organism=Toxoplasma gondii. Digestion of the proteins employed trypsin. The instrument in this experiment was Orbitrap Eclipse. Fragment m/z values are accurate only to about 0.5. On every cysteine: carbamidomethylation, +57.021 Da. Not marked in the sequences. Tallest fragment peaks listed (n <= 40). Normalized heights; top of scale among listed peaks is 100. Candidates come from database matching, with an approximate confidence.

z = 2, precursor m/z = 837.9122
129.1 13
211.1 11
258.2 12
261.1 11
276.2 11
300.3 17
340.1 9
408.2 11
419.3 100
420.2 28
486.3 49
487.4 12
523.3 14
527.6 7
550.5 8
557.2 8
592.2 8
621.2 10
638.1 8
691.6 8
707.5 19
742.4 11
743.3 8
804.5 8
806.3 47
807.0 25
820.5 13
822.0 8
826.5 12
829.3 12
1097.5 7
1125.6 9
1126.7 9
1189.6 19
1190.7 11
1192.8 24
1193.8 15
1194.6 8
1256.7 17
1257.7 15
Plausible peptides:
#1 RFDPPEM(+15.99)QTAPLEK (high, 90%)
Modified residues: oxidation on M7 | Molecular formula: C73H115N19O24S | Monoisotopic mass: 1673.8083 Da | Precursor error: +0.9 ppm | Matched intensity: 48% | Bond coverage: 4 of 13 | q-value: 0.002 | Source protein: Helicase associated domain (Ha2) protein (TGME49_318440, A0A125YMN8) | Species: Toxoplasma gondii | Residues whose order the peaks leave open: R1-D3, P4-E6, M7-T9, P11-K14
Fragment ions: 486.3 = y4+ | 557.2 = y5+ | 1256.7 = y11+ | 419.3 = b3+ | 742.4 = b6+ | 1189.6 = b10+ | 258.2 = y2-H2O+ | 691.6 = b12-H2O++ | 129.1 = y1-H2O+ or a1+ | 276.2 = y2+ or a2+ | 420.2 = b3+ M+1 | 487.4 = y4+ M+1 | 1190.7 = b10+ M+1 | 1257.7 = y11+ M+1